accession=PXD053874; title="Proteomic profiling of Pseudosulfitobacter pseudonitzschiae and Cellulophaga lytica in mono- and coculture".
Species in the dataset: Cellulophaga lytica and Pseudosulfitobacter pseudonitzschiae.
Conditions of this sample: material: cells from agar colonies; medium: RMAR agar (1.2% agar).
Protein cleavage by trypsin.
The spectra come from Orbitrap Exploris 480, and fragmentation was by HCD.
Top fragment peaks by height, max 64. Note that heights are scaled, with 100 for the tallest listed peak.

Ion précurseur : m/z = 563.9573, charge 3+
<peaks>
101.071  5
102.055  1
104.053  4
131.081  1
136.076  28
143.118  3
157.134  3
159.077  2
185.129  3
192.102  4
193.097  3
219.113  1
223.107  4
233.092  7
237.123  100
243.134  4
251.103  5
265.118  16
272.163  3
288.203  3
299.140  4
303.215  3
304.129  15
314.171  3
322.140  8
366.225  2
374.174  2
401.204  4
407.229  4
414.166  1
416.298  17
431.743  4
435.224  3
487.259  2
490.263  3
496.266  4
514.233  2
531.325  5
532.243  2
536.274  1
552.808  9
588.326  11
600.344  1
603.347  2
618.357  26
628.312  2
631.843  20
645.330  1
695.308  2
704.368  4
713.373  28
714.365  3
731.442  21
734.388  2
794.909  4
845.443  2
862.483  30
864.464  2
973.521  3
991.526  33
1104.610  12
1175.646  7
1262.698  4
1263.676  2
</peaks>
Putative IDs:
* TYYSALEMLSDLRK - 99%
Explained intensity: 89% | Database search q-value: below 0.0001 | From protein: Zinc-dependent metalloprotease (Celly_1656, F0RAS4) | Location: 712-725 | Residues the ladder does not order: R13-K14
Peaks accounted for: {"102.055": "imm E", "104.053": "imm M", "131.081": "int(SA-CO)", "136.076": "imm Y", "157.134": "int(AL-CO)", "159.077": "int(SA)", "185.129": "int(AL)", "223.107": "int(YS-CO)", "233.092": "int(YS-H2O)", "237.123": "a2", "243.134": "int(LE)", "251.103": "int(YS)", "265.118": "b2", "272.163": "int(SAL)", "303.215": "y2", "304.129": "int(YSA-H2O)", "314.171": "int(ALE)", "322.140": "int(YSA)", "366.225": "y6²⁺", "374.174": "int(LEM)", "401.204": "int(SALE)", "414.166": "int(YYS)", "416.298": "y3", "431.743": "y7²⁺", "435.224": "int(YSAL)", "487.259": "y8-H2O²⁺", "496.266": "y8²⁺", "531.325": "y4", "552.808": "y9²⁺", "588.326": "y10²⁺", "600.344": "y5-H2O", "618.357": "y5", "631.843": "y11²⁺", "704.368": "y12-H2O²⁺", "713.373": "y12²⁺", "731.442": "y6", "794.909": "y13²⁺", "862.483": "y7", "973.521": "y8-H2O", "991.526": "y8", "1104.610": "y9", "1175.646": "y10"}